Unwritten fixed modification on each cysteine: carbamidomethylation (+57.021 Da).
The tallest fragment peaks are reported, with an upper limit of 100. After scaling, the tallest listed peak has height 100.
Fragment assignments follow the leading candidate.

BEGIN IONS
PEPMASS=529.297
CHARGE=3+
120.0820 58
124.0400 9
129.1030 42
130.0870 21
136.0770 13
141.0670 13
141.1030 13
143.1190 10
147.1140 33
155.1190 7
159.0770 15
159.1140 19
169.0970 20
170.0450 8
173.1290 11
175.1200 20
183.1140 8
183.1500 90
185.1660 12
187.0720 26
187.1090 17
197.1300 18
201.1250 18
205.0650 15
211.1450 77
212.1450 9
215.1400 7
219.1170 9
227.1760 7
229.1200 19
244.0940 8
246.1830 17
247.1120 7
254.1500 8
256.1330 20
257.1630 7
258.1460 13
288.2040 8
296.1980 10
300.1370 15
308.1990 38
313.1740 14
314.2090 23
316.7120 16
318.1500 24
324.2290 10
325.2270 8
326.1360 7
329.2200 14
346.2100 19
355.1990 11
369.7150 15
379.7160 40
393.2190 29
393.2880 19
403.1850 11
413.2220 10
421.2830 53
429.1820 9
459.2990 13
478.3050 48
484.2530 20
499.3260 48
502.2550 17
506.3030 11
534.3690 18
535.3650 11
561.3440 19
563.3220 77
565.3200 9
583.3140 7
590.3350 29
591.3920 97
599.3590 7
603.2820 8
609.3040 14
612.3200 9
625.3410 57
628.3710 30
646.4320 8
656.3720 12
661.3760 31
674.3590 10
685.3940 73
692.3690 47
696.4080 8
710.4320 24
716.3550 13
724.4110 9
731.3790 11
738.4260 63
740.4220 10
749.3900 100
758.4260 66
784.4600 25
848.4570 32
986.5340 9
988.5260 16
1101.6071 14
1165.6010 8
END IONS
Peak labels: 147.1140 = y1 +K, 246.1830 = y2 +V, 393.2190 = y3 +M[Oxidation], 506.3030 = y4 +L, 563.3220 = y5 +G, 692.3690 = y6 +E, 749.3900 = y7 +G, 848.4570 = y8 +V, 1165.6010 = y11 +IGM[Oxidation], 211.1450 = b2 +IP, 308.1990 = b3 +P, 421.2830 = b4 +I, 534.3690 = b5 +I, 591.3920 = b6 +G, 738.4260 = b7 +M[Oxidation], 129.1030 = y1-H2O, 130.0870 = y1-NH3, 329.2200 = y3-CH4SO, 499.3260 = y5-CH4SO, 628.3710 = y6-CH4SO, 674.3590 = y6-H2O, 685.3940 = y7-CH4SO, 731.3790 = y7-H2O, 784.4600 = y8-CH4SO, 1101.6071 = y11-CH4SO, 183.1500 = a2, 393.2880 = a4, 710.4320 = a7, 244.0940 = internal GEG, 318.1500 = internal IGM[Oxidation], 324.2290 = internal PII, 478.3050 = internal PPIIG, 625.3410 = internal PPIIGM[Oxidation]
Putative IDs:
1) IPPIIGM[Oxidation]VGEGLM[Oxidation]VK, 95%
Modified residues: oxidation on M7 and oxidation on M13 | Elemental formula: C71H124N16O20S2 | Calculated mass: 1584.8619 Da | Explained intensity: 56% | Residues the ladder does not order: I1-P2

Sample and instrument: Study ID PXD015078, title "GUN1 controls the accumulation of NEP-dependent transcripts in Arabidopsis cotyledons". The origin of the sample is Arabidopsis thaliana. Experimental condition: strain: Col-0; genotype: wild type; material: seedlings (cotyledons); treatment: lincomycin; time: 6 days after sowing; extract: soluble protein fraction. The peptides come from proteins digested with trypsin. The peptides were measured on Q Exactive.